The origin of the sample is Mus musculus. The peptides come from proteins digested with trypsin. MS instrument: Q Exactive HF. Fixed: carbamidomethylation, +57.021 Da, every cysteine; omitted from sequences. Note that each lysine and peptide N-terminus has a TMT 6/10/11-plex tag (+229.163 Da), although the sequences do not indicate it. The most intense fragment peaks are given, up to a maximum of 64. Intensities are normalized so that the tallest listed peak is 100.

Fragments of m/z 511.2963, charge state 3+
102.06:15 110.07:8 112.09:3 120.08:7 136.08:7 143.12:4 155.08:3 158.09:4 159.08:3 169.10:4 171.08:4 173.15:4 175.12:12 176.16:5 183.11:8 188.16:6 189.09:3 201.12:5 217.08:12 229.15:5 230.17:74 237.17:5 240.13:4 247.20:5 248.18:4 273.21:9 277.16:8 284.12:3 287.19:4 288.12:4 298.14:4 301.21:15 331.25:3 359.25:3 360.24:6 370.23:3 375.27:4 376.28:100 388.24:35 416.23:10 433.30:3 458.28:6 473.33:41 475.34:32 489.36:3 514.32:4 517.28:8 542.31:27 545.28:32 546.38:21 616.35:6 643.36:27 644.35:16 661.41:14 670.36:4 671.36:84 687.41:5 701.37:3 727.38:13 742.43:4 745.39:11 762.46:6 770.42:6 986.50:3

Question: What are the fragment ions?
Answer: 102.06 (Imm-E), 155.08 (int(PG)), 183.11 (int(VT-H2O)), 189.09 (int(TD-CO)), 201.12 (int(VT)), 217.08 (int(TD)), 230.17 (intact tag), 273.21 (a1), 284.12 (int(PGE)), 288.12 (int(TDA)), 301.21 (b1), 359.25 (y1-NH3), 360.24 (a2), 370.23 (b2-H2O), 376.28 (y1), 388.24 (b2), 475.34 (y2), 514.32 (a4), 542.31 (b4), 546.38 (y3), 643.36 (a5), 661.41 (y4), 671.36 (b5), 742.43 (a6), 762.46 (y5), 770.42 (b6), 986.50 (b8)

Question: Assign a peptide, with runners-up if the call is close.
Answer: {"ASPGEVTDAVK": "99%"}